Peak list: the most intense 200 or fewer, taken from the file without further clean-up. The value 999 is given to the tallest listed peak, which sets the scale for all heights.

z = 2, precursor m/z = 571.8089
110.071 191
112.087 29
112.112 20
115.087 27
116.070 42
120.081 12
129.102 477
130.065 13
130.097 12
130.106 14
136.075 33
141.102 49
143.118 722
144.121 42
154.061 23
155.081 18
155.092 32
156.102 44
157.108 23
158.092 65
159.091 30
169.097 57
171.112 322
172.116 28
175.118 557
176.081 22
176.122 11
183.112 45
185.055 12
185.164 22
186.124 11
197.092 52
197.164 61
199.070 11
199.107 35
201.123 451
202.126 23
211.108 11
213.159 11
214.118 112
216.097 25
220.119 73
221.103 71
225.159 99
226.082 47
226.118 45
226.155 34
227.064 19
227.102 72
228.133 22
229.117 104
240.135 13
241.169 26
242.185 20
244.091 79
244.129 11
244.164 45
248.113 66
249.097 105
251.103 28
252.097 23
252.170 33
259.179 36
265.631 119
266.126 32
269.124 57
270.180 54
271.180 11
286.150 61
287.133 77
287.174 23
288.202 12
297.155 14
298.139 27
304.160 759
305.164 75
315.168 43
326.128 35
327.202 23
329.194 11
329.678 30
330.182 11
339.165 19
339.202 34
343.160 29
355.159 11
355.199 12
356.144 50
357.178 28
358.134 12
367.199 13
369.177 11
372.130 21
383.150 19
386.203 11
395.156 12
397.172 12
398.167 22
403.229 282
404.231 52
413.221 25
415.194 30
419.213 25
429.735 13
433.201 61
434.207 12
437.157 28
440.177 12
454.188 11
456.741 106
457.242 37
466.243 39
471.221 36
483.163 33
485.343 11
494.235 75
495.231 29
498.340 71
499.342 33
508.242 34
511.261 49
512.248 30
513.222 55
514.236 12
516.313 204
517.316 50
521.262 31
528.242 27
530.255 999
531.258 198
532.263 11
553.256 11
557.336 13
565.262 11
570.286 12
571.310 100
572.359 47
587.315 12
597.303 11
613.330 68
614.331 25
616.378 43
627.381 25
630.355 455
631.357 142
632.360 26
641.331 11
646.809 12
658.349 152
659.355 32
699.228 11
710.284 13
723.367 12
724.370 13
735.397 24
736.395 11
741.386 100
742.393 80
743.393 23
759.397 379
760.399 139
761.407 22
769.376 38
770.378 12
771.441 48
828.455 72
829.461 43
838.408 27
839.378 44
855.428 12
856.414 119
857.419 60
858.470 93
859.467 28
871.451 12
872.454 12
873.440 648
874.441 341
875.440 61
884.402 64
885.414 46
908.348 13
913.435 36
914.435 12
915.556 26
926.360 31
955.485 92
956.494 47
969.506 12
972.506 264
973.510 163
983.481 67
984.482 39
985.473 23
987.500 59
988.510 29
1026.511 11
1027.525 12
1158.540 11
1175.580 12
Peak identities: 175.12 (y1 +R), 304.16 (y2 +E), 403.23 (y3 +V), 516.31 (y4 +L), 630.36 (y5 +N), 759.40 (y6 +E), 873.44 (y7 +N), 972.51 (y8 +V), 171.11 (b2 +GI), 270.18 (b3 +V), 157.11 (y1-H2O), 158.09 (y1-NH3), 286.15 (y2-H2O), 287.13 (y2-NH3), 386.20 (y3-NH3), 613.33 (y5-NH3), 741.39 (y6-H2O), 855.43 (y7-H2O), 856.41 (y7-NH3), 955.49 (y8-NH3), 252.17 (b3-H2O), 367.20 (b4-NH3), 723.37 (b7-NH3), 143.12 (a2), 242.19 (a3), 185.16 (int IV-CO), 186.12 (int VN-CO), 201.12 (int VE-CO), 211.11 (int VE-H2O), 213.16 (int IV), 214.12 (int VN), 216.10 (int NE-CO), 226.08 (int NE-H2O), 228.13 (int NL), 229.12 (int VE), 244.09 (int NE), 327.20 (int IVN), 339.17 (int ENL-H2O), 343.16 (int VNE), 357.18 (int ENL), 358.13 (int NEN), 471.22 (int NENL), 112.09 (immonium R-NH3), 144.12 (a2 iso1), 172.12 (b2 iso1), 176.12 (y1 iso1), 202.13 (int VE-CO iso1), 305.16 (y2 iso1), 404.23 (y3 iso1), 517.32 (y4 iso1), 614.33 (y5-NH3 iso1), 631.36 (y5 iso1), 632.36 (y5 iso2), 742.39 (y6-H2O iso1), 743.39 (y6-H2O iso2), 760.40 (y6 iso1), 761.41 (y6 iso2), 857.42 (y7-NH3 iso1), 874.44 (y7 iso1), 875.44 (y7 iso2), 956.49 (y8-NH3 iso1), 973.51 (y8 iso1)
Match: GIVNENLVER, near certain, 99%
Mass error: -5.1 ppm
Observed mass: 1141.603 Da

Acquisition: In terms of species, the sample is from Homo sapiens. The fragments were produced by HCD.